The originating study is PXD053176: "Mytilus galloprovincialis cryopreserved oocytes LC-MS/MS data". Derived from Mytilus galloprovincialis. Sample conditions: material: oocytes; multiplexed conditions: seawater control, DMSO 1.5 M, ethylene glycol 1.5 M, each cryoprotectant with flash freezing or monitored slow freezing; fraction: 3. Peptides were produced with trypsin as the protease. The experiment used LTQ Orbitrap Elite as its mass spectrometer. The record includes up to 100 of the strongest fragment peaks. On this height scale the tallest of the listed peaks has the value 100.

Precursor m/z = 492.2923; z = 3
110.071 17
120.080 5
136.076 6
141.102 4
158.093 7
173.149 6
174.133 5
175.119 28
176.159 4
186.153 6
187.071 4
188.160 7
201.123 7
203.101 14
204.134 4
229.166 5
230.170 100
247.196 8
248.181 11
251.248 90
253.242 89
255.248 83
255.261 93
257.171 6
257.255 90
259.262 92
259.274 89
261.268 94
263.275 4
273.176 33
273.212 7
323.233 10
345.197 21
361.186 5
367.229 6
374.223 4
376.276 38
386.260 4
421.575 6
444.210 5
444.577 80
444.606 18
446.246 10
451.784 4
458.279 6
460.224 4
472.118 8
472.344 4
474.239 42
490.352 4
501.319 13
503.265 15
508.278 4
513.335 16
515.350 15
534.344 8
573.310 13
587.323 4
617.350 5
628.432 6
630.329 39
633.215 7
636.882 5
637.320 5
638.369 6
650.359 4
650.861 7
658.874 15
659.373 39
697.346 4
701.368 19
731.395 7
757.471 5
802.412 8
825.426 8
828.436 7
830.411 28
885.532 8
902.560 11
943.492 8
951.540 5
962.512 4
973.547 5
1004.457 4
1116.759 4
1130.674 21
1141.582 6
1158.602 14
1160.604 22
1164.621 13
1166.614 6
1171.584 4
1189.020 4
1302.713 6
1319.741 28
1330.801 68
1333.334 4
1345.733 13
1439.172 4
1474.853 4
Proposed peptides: {"[TMT6plex]-DEVGAELK[TMT6plex]R": "near certain"}
Precursor mass error: -0.4 ppm; Explained intensity: 23%; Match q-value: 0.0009; From protein: Xaa-Pro aminopeptidase (MGAL_10B073646, A0A8B6FBV0); Residues: 552-560; Species: Mytilus galloprovincialis
Explained peaks:
m/z 158.093: y1-NH3
m/z 175.119: y1
m/z 230.170: cleaved tag
m/z 323.233: y3++
m/z 345.197: b1
m/z 446.246: a2
m/z 451.784: y6++
m/z 474.239: b2
m/z 501.319: y7++
m/z 515.350: y2-NH3
m/z 573.310: b3
m/z 628.432: y3-NH3
m/z 630.329: b4
m/z 701.368: b5
m/z 757.471: y4-NH3
m/z 802.412: a6
m/z 830.411: b6
m/z 885.532: y6-NH3
m/z 902.560: y6
m/z 943.492: b7
m/z 1130.674: y8
m/z 1474.853: parent